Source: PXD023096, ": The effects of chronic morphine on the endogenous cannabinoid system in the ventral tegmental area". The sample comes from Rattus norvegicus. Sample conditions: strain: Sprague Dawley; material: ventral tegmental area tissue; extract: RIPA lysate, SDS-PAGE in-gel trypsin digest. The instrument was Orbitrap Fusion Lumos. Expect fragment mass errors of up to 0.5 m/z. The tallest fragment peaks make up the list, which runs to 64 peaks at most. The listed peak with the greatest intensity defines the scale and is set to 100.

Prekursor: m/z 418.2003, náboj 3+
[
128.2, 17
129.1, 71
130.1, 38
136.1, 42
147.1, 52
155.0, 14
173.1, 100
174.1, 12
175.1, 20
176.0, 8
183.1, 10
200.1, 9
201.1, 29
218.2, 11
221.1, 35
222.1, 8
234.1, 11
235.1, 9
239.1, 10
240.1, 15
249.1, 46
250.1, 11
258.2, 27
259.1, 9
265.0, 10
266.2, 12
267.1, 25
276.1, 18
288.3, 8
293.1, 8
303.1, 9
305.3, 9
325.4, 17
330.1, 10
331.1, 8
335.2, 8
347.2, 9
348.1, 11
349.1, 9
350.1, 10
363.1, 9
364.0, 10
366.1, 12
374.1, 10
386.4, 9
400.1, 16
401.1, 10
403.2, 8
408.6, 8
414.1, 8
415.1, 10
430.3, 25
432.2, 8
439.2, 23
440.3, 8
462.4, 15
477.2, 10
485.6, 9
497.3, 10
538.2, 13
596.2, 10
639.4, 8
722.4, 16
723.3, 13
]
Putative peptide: TVEHM[Oxidation]TVYEK (prob. 99%)
Elemental formula: C54H85N13O19S
Error: -1.2 ppm
Explained intensity: 41%
Bond coverage: 8 of 9
Neutral mass: 1251.579 Da
Order taken from the database: T1-V2
Identified fragments: y1 147.1; y2 276.1; y3 439.2; y4 538.2; y5 639.4; y7++ 462.4; b2 201.1; b3 330.1; b4++ 234.1; y1-H2O 129.1; y2-H2O 258.2; b2-H2O 183.1; a2 173.1; Imm-Y 136.1; y3 isotope 440.3